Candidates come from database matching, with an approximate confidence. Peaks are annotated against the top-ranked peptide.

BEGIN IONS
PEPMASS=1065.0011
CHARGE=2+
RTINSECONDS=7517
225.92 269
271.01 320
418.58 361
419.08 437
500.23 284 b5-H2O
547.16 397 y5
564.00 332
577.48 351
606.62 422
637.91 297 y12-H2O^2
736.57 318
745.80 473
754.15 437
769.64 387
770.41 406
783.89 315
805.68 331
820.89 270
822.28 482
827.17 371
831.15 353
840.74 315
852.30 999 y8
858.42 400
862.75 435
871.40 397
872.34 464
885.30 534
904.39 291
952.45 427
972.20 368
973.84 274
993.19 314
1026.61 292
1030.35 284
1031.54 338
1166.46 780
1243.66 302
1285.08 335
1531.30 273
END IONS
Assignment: EVAFAM[Oxidation]DGNNIVGTFTEAAR
Probability: 60%
Close rivals: something else (prob. 40%)
Precursor neutral mass: 2127.988 Da

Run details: Species sampled: Cupriavidus necator H16. The sample: strain: H16 (ATCC 17699); material: cell pellet; medium: defined minimal medium DSM 55 modified. Peptides were generated by digestion with trypsin. Tandem mass spectra were obtained on Orbitrap Fusion Lumos. Low-resolution MS/MS; allow 0.5 m/z on fragment masses.